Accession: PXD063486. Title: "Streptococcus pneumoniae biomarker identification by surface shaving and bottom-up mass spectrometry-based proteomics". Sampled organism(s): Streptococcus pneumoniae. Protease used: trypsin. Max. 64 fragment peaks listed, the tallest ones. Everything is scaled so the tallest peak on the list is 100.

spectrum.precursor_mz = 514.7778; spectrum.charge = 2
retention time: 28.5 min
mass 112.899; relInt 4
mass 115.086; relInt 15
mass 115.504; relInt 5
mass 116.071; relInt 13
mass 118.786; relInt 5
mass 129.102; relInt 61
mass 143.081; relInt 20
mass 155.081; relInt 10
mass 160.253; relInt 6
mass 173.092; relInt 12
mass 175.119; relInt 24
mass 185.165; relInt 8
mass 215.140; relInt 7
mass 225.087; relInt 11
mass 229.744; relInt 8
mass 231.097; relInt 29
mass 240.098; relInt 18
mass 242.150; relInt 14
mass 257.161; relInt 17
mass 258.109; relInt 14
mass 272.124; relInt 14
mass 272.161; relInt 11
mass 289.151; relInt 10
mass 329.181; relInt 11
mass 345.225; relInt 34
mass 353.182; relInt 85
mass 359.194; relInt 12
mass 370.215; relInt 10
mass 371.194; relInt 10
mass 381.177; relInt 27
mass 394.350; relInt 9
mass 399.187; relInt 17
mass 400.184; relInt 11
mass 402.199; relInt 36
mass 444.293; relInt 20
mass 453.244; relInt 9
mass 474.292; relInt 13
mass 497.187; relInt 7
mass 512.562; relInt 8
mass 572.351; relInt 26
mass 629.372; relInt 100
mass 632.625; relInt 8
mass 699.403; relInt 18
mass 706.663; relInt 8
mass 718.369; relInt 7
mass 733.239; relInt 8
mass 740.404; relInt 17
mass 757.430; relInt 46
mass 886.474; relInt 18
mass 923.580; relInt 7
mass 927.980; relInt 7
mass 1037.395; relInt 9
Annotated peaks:
ion	m/z
y1 +R	175.119
y3 +GI	345.225
y4 +V	444.293
y6 +GA	572.351
y7 +G	629.372
y8 +Q	757.430
y9 +E	886.474
b2 +AA	143.081
b3 +E	272.124
b4 +Q	400.184
y8-NH3	740.404
a2	115.086
Peptide call: AAEQGGAVGIR (99%)
Chemical formula: C42H73N15O15 | Monoisotopic mass: 1027.5411 Da | Mass error: -0.0 ppm | Explained intensity: 37% | Backbone bonds with an ion: 7 of 10 | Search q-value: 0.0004 | From protein: Putative N-acetylmannosamine-6-phosphate 2-epimerase 2 (nanE2, P65520) | Residues: 43-53 | Neutral mass: 1027.541 Da